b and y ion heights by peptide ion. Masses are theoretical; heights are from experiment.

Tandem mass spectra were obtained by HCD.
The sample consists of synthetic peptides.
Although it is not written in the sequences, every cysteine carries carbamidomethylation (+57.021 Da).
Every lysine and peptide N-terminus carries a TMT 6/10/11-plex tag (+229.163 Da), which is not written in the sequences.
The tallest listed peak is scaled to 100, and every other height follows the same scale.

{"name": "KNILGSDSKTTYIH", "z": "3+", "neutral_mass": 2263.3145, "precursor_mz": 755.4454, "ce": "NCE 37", "mass": [156.08, 269.16, 294.22, 351.24, 407.78, 432.22, 464.32, 492.83, 533.27, 536.35, 539.81, 587.43, 593.86, 634.32, 637.38, 701.47, 814.56, 816.01, 866.53, 917.06, 927.64, 998.59, 1055.13, 1078.61, 1186.72, 1280.67, 1337.69], "RelativeIntensity": [100, 14, 3, 16, 19, 3, 11, 4, 2, 3, 2, 6, 15, 2, 2, 6, 5, 7, 6, 16, 4, 19, 21, 3, 7, 3, 4], "ion": ["y1+", "y2+", "b1++", "b2++", "b3++", "y3+", "b4++", "b5++", "y4+", "b6++", "y7++", "b1+", "b7++", "y5+", "b8++", "b2+", "b3+", "b9++", "b10++", "b11++", "b4+", "b12++", "b13++", "y7+", "b7+", "y9+", "y10+"]}

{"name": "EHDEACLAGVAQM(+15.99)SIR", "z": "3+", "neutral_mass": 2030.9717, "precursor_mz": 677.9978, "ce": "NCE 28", "mass": [175.12, 288.20, 306.15, 361.19, 370.67, 375.24, 406.19, 410.72, 439.23, 474.75, 486.21, 496.27, 522.27, 542.75, 578.27, 606.78, 611.30, 650.33, 656.31, 691.83, 721.37, 740.34, 811.38, 820.43, 877.46, 948.49, 971.41, 1061.58, 1084.49, 1155.53, 1212.55, 1221.61], "RelativeIntensity": [7, 2, 5, 4, 17, 3, 32, 3, 4, 3, 100, 3, 6, 39, 22, 38, 5, 13, 5, 2, 32, 6, 14, 7, 38, 23, 6, 5, 3, 1, 2, 2], "ion": ["y1+", "y2+", "b3++", "y6++", "b4++", "y3+", "b5++", "y7++", "y8++", "y9++", "b6++", "b2+", "y4+", "b7++", "b8++", "b9++", "b3+", "y5+", "b10++", "b11++", "y6+", "b4+", "b5+", "y7+", "y8+", "y9+", "b6+", "y10+", "b7+", "b8+", "b9+", "y11+"]}

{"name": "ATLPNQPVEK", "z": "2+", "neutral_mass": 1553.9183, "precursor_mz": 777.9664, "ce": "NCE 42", "mass": [301.21, 376.28, 402.26, 472.27, 505.32, 515.34, 604.39, 612.39, 701.44, 726.43, 829.50, 854.49, 943.54, 1040.59, 1153.68], "RelativeIntensity": [46, 36, 100, 2, 26, 50, 6, 2, 60, 9, 3, 10, 4, 19, 2], "ion": ["b1+", "y1+", "b2+", "y6++", "y2+", "b3+", "y3+", "b4+", "y4+", "b5+", "y5+", "b6+", "y6+", "y7+", "y8+"]}

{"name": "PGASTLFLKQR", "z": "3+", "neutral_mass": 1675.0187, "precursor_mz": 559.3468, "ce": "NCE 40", "mass": [175.12, 303.18, 384.24, 387.26, 455.28, 517.34, 542.31, 567.86, 611.38, 643.36, 646.90, 660.44, 675.41, 687.43, 751.46, 756.45, 773.52, 920.59, 1016.60, 1033.67, 1134.72, 1221.75, 1292.79, 1349.81], "RelativeIntensity": [100, 10, 9, 7, 21, 6, 26, 5, 6, 47, 8, 10, 16, 16, 38, 44, 17, 34, 16, 19, 15, 25, 14, 25], "ion": ["y1+", "y2+", "b2+", "y4++", "b3+", "y6++", "b4+", "y7++", "y8++", "b5+", "y9++", "y3+", "y10++", "b9++", "b10++", "b6+", "y4+", "y5+", "b8+", "y6+", "y7+", "y8+", "y9+", "y10+"]}